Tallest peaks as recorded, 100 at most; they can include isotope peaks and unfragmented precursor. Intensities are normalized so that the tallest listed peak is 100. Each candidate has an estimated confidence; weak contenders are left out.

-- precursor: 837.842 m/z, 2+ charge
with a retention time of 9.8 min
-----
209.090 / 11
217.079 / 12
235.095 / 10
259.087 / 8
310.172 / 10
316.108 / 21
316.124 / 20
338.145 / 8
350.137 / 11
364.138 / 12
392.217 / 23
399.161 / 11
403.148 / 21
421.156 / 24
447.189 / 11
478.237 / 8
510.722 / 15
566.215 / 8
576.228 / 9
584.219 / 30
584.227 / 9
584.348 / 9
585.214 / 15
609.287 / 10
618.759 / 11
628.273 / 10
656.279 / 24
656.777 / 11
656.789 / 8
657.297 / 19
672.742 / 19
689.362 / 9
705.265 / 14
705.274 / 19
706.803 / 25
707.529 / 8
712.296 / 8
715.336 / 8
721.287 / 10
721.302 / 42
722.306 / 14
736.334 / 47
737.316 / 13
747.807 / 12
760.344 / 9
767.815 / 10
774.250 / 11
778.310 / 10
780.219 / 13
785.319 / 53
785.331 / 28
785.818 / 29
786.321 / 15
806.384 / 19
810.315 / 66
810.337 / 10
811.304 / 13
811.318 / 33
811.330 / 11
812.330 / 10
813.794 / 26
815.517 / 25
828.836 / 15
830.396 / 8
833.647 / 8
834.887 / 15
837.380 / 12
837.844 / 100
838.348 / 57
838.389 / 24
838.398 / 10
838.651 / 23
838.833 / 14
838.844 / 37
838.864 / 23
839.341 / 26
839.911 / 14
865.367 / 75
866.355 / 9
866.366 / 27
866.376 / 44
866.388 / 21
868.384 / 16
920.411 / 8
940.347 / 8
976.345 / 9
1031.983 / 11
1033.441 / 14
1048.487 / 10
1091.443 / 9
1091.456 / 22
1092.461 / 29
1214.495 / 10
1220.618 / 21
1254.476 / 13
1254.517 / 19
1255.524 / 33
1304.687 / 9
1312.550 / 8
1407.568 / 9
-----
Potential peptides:
- YRASEEEPEYGEES [high]
Mods: none; Matched intensity: 47%; Bond coverage: 8 of 13; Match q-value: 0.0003; Neutral mass: 1673.669 Da
Interpreted peaks: 217.079 y2-H2O, 235.095 y2, 350.137 internal EYG, 364.138 y3, 403.148 y4-H2O, 421.156 y4, 447.189 internal PEYG, 478.237 b4, 566.215 y5-H2O, 576.228 internal PEYGE, 584.219 y5, 618.759 b10-H2O^2, 656.279 b11^2, 656.777 b11^2 isotope, 705.274 internal PEYGEE, 712.296 b12-NH3^2, 736.334 b6, 747.807 y13-NH3^2, 785.319 b13^2, 785.818 b13^2 isotope, 786.321 b13^2 2nd isotope, 810.315 y7, 811.318 y7 isotope, 828.836 parent-H2O^2, 837.844 parent^2, 838.348 parent^2 isotope, 865.367 b7, 866.366 b7 isotope, 866.376 b7 isotope, 1091.456 b9, 1092.461 b9 isotope, 1254.517 b10

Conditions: Organism(s): Mus musculus. The sample: material: hippocampus; extract: endogenous peptide extract. The peptides went into the measurement without being digested by a protease. What were the spectra measured on? timsTOF HT.